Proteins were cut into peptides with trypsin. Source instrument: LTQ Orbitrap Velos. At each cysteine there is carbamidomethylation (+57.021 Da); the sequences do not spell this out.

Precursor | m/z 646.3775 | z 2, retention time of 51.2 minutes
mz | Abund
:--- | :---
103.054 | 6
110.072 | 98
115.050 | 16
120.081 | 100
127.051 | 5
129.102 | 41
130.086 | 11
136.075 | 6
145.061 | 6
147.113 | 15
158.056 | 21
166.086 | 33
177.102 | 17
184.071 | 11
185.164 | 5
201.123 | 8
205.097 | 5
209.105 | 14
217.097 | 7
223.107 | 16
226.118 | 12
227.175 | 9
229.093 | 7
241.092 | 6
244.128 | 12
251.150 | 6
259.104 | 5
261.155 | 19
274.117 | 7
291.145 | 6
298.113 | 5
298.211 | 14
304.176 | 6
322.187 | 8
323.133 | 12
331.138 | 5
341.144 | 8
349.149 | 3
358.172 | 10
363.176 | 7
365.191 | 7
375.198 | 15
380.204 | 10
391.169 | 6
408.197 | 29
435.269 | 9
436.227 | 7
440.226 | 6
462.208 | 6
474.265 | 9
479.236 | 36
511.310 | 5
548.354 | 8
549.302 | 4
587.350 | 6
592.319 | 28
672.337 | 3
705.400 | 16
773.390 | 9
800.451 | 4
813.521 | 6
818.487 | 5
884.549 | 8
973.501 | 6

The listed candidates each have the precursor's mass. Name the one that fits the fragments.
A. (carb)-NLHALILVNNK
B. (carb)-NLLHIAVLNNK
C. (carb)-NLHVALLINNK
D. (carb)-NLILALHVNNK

(carb)-NLHALILVNNK (A).

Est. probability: 0.90
Ion assignments: y1 = 147.11, y2 = 261.16, y3 = 375.20, y4 = 474.27, y5 = 587.35, y7 = 813.52, y8 = 884.55, y9^2 = 511.31, b1 = 158.06, b3 = 408.20, b4 = 479.24, b5 = 592.32, b6 = 705.40, b7 = 818.49, y1-H2O = 129.10, y1-NH3 = 130.09, y2-NH3 = 244.13, y3-NH3 = 358.17, b3-NH3 = 391.17, b4-NH3 = 462.21, a3 = 380.20, int(HA) = 209.11, int(LI) = 227.18, int(NN) = 229.09, int(LH) = 251.15, int(ALI) = 298.21, int(LHA) = 322.19, int(LHAL) = 435.27, imm H = 110.07